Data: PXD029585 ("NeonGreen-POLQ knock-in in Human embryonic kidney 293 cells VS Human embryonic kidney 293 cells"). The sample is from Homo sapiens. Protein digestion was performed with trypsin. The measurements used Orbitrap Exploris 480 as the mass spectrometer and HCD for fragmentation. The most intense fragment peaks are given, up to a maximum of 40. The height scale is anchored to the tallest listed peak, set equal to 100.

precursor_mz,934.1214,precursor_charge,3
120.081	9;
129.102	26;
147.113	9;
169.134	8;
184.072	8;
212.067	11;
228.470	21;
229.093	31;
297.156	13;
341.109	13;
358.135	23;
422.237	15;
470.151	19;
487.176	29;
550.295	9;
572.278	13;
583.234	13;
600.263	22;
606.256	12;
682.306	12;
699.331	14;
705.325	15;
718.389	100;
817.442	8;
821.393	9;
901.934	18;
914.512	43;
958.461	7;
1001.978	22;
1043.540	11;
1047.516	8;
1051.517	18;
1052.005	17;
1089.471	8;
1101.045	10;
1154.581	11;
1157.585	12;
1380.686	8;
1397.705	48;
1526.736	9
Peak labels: y1 +K = 147.113 | y3 +FQ = 422.237 | y4 +Q = 550.295 | y6 +PA = 718.389 | y7 +V = 817.442 | y8 +P = 914.512 | y9 +E = 1043.540 | y12 +PEQ = 1397.705 | y13 +E = 1526.736 | y17++ = 958.461 | y18++ +S = 1001.978 | y19++ +V = 1051.517 | y20++ +V = 1101.045 | y21++ +L = 1157.585 | b2 +NN = 229.093 | b3 +E = 358.135 | b4 +E = 487.176 | b5 +L = 600.263 | b6 +V = 699.331 | y1-H2O = 129.102 | y10-NH3 = 1154.581 | y12-NH3 = 1380.686 | b2-NH3 = 212.067 | b3-NH3 = 341.109 | b4-NH3 = 470.151 | b5-NH3 = 583.234 | b6-NH3 = 682.306 | internal-PAQ = 297.156 | internal-PAQFQ = 572.278 | imm F = 120.081
Ranked matches:
1) NNEELVVSASCKEPEQEPVPAQFQK (confidence 99%)
PTMs: none; Formula: C120H190N32O43S; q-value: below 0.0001; Protein: Zinc finger protein 512 (ZNF512, Q96ME7); Species: Homo sapiens; Precursor neutral mass: 2799.342 Da